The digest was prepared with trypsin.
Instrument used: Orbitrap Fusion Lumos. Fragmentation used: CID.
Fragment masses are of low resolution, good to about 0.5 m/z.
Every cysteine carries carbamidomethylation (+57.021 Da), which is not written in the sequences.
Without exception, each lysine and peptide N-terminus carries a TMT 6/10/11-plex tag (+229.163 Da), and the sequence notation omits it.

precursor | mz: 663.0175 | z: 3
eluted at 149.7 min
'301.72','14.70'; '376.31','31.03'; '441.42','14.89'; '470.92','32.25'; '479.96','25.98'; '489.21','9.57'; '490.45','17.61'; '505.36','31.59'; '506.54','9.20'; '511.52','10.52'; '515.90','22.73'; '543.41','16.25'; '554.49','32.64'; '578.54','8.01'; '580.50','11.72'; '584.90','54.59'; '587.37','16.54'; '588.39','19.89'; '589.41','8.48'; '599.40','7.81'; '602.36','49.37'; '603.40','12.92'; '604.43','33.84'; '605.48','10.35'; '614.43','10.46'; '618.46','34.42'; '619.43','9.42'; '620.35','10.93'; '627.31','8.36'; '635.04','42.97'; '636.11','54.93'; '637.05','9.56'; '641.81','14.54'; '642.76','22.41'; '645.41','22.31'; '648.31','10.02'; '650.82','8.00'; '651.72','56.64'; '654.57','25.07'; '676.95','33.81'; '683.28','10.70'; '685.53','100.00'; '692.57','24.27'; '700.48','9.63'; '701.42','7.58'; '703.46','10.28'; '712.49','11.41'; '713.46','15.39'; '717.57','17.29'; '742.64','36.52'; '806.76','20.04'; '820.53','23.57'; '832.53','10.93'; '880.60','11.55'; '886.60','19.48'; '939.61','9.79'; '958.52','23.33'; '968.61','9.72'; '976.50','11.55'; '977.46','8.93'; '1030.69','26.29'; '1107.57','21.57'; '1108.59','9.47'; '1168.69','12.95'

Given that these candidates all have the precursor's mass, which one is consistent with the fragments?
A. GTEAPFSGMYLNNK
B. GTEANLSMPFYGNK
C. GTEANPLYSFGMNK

Candidate A. b and y ion matches: 14 for A, 5 for B and 4 for C.

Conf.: confident
Matched peaks:
- 376.31: y1
- 490.45: y2
- 604.43: y3
- 717.57: y4
- 880.60: y5
- 578.54: y8++
- 651.72: y9++
- 588.39: b4
- 685.53: b5
- 832.53: b6
- 976.50: b8
- 1107.57: b9
- 554.49: b9++
- 636.11: b10++
- 692.57: b11++
- 806.76: b13++
- 587.37: y3-NH3
- 479.96: b8-H2O++
- 489.21: b8++ or a3
- 700.48: y10++ or y4-NH3
- 589.41: b4 isotope
- 605.48: y3 isotope
- 977.46: b8 isotope
- 1108.59: b9 isotope